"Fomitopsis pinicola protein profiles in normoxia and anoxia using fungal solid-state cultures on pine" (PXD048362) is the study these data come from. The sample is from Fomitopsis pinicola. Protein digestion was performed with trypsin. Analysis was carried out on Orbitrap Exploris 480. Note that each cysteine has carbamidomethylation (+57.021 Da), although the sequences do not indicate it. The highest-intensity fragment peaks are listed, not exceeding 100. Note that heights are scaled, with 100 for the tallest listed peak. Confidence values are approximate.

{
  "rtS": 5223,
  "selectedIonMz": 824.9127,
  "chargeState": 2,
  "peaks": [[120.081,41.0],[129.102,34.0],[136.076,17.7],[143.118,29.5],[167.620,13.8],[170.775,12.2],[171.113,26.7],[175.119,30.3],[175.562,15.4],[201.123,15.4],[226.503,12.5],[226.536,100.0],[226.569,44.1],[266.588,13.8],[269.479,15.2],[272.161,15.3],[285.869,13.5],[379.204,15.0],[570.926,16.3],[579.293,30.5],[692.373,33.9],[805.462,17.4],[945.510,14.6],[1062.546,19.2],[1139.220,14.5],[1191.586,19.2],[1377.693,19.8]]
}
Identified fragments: imm F (120.081), a_2+ (143.118), b_2+ (171.113), y_1+ (175.119), b_3+ (272.161), y_3+ (379.204), y_5+ (579.293), y_6+ (692.373), y_7+ (805.462), y_9+ (1062.546), y_10+ (1191.586)
Sequence: GLTGEEEQLIEAFGR
ID confidence: 99%
Also possible: none in contention
Calculated monoisotopic mass: 1647.8104 Da | Mass error: +0.3 ppm | Share of listed intensity explained: 43% | Cleavages seen: 9 of 14 | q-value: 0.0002 | Protein: Structural maintenance of chromosomes protein (FOMPIDRAFT_1037945, S8DX93)